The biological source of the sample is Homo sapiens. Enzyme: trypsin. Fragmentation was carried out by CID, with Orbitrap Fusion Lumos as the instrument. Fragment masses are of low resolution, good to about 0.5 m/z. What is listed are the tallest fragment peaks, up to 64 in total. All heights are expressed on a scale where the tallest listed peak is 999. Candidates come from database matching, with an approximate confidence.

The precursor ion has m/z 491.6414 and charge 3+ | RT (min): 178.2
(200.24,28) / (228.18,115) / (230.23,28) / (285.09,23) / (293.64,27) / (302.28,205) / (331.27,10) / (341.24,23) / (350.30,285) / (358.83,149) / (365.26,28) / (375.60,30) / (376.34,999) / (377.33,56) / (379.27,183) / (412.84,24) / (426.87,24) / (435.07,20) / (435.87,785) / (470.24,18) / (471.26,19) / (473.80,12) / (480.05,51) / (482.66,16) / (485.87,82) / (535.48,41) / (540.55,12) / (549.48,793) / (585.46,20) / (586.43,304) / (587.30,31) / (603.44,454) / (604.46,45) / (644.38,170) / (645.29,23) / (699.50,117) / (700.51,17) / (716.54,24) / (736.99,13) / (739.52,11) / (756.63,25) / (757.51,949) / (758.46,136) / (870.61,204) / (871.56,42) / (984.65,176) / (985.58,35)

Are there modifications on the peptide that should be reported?
Yes, it is modified: a TMT 6/10/11-plex tag on the N-terminus and a TMT 6/10/11-plex tag on K9.

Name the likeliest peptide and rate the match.
[TMT6plex]-ALDDILNLK[TMT6plex] (confidence 99%)

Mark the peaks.
302.28 y3^2; 358.83 y4^2; 376.34 y1; 377.33 y1 iso1; 379.27 b5^2; 426.87 b6-18^2; 435.87 b6^2; 485.87 parent-18^3; 549.48 b8^2; 585.46 y3-18; 586.43 y3-17 or y8^2; 603.44 y3; 604.46 y3 iso1; 644.38 b4; 645.29 b4 iso1; 699.50 y4-17; 700.51 y4-17 iso1; 716.54 y4; 757.51 b5; 758.46 b5 iso1; 870.61 b6; 871.56 b6 iso1; 984.65 b7; 985.58 b7 iso1

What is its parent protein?
Inhibitor of nuclear factor kappa-B kinase subunit beta (IKBKB, O14920), residues 302 to 310.

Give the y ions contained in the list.
y1, y3 and y4.

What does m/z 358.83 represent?
For m/z 358.83, the assignment is y4^2: the last 4 residues (LNLK), charge 2+.